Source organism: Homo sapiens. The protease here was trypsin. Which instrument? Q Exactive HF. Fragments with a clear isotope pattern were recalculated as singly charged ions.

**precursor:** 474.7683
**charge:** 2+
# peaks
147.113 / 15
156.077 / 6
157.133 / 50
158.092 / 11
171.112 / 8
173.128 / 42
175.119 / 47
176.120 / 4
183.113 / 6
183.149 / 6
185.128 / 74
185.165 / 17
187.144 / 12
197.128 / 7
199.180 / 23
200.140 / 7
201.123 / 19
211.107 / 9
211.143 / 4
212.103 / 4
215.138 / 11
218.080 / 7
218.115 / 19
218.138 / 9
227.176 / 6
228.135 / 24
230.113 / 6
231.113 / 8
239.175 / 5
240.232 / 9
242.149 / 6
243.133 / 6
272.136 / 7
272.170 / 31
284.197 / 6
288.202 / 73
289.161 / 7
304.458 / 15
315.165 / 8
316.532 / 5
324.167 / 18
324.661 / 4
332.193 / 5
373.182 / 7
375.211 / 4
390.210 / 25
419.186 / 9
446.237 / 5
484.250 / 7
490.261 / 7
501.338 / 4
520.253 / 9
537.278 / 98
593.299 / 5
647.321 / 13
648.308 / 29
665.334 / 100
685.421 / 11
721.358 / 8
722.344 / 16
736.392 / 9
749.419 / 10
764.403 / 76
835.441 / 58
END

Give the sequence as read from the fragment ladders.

The precursor ion at m/z 474.7683 carries charge 2+, so its neutral mass is 947.522 Da.

The y series goes from the C-terminus, and its starting value is water plus a proton (19.018):
y1 175.119: +156.101 = R
y2 289.161: +114.042 = N
y3 390.210: +101.049 = T
y4 537.278: +147.068 = F
y5 665.334: +128.056 = Q
y6 764.403: +99.069 = V
y7 835.441: +71.038 = A
Whole peptide (MH+) minus the last y ion: 113.09 = L/I

In the b series, reading runs from the N-terminus and begins at a proton (1.007):
b2 185.128: +184.121 = possibly A + L/I
b3 284.197: +99.069 = V

The sequence assigned to this spectrum is LAVQFTNR, and its computed mass is 947.519 Da. The masses do not tell L from I, so that choice is not read from the ladders.

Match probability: 99%
Annotated peaks:
  175.119 y1
  289.161 y2
  390.210 y3
  537.278 y4
  665.334 y5
  764.403 y6
  835.441 y7
  185.128 b2
  284.197 b3
  158.092 y1-NH3
  272.136 y2-NH3
  373.182 y3-NH3
  520.253 y4-NH3
  647.321 y5-H2O
  648.308 y5-NH3
  324.167 y5-H2O²⁺
  324.661 y5-NH3²⁺
  157.133 a2
  171.112 internal-AV
  200.140 internal-VQ-CO
  228.135 internal-VQ
  446.237 internal-AVQF
  176.120 y1 isotope